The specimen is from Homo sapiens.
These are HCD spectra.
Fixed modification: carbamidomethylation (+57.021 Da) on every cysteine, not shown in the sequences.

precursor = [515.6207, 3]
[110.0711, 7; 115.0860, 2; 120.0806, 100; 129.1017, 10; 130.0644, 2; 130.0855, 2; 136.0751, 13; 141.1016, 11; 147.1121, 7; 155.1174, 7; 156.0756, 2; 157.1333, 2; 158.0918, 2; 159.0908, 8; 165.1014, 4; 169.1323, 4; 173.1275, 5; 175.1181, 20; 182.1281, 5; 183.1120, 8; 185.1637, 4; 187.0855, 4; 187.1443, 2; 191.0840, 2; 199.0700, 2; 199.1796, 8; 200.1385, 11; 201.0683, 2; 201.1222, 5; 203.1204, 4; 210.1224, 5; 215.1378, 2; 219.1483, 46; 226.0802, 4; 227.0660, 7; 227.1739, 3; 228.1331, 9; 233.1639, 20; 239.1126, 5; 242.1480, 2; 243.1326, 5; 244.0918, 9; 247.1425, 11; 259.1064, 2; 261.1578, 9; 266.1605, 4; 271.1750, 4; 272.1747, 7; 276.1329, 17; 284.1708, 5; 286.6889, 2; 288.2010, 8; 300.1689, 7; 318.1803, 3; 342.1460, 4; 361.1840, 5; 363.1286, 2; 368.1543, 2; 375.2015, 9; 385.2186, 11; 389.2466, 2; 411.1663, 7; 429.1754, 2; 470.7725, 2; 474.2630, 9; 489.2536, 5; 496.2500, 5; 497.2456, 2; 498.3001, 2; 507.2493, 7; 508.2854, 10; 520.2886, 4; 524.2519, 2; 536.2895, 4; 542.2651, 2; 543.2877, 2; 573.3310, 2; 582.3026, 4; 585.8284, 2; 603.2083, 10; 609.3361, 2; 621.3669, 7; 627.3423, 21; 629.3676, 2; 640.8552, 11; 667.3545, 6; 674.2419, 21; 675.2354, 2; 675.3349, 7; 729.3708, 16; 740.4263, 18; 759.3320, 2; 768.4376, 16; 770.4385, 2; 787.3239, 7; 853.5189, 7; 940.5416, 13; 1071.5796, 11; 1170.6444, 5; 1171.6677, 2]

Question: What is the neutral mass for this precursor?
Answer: 1543.840 Da, found by subtracting 1.00728 from the m/z and multiplying the difference by 3.

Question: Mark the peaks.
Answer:
m/z 147.11: y1 +K
m/z 284.17: y2 +H
m/z 385.22: y3 +T
m/z 627.34: y5 +LE
m/z 740.43: y6 +L
m/z 853.52: y7 +L
m/z 940.54: y8 +S
m/z 470.77: y8^2
m/z 1071.58: y9 +M
m/z 536.29: y9^2
m/z 1170.64: y10 +V
m/z 585.83: y10^2
m/z 247.14: b2 +VF
m/z 375.20: b3 +Q
m/z 474.26: b4 +V
m/z 129.10: y1-H2O
m/z 130.09: y1-NH3
m/z 266.16: y2-H2O
m/z 496.25: y4-H2O
m/z 609.34: y5-H2O
m/z 640.86: y11-H2O^2
m/z 219.15: a2
m/z 173.13: int. SL-CO
m/z 183.11: int. SL-H2O
m/z 199.18: int. LL-CO
m/z 200.14: int. QV-CO
m/z 201.12: int. SL
m/z 215.14: int. LE-CO
m/z 227.17: int. LL
m/z 228.13: int. QV
m/z 239.11: int. TH
m/z 243.13: int. LE
m/z 276.13: int. FQ
m/z 368.15: int. ETH
m/z 110.07: immonium H
m/z 120.08: immonium F

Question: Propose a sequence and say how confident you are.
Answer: VFQVMSLLLETHK (confident, 99%)